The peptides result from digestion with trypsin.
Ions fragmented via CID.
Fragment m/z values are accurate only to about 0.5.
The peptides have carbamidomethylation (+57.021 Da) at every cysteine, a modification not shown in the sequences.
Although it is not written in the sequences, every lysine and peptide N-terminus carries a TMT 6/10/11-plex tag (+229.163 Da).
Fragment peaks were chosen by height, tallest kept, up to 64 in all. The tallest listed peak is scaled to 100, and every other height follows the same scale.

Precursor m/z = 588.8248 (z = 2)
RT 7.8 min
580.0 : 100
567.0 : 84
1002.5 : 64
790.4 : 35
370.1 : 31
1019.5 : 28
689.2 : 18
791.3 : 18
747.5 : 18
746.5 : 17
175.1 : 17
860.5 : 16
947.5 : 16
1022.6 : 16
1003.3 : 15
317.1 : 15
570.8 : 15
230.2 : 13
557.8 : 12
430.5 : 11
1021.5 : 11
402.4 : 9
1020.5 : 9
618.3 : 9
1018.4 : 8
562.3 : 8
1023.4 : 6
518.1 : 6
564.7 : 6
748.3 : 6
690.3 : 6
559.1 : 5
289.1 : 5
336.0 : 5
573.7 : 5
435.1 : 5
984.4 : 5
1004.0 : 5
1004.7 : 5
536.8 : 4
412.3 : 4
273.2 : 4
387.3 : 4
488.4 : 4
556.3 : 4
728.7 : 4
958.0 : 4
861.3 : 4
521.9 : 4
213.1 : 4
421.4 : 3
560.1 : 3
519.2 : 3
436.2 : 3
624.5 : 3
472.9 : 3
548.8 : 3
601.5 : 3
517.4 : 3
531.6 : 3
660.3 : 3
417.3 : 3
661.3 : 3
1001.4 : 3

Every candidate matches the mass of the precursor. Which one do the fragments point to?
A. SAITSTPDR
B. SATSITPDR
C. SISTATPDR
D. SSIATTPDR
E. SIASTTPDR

Answer: C

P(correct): 99%
Ion assignments: 580.0 -> precursor-H2O²⁺; 1002.5 -> b8; 790.4 -> b6; 370.1 -> y3-NH3; 689.2 -> b5; 791.3 -> b6+i; 747.5 -> y7; 175.1 -> y1; 860.5 -> y8; 1003.3 -> b8+i; 317.1 -> b1; 430.5 -> b2 or y8²⁺; 402.4 -> a2; 618.3 -> b4; 748.3 -> y7+i; 690.3 -> b5+i; 559.1 -> y5; 289.1 -> a1; 984.4 -> b8-H2O; 412.3 -> b2-H2O; 387.3 -> y3; 517.4 -> b3; 660.3 -> y6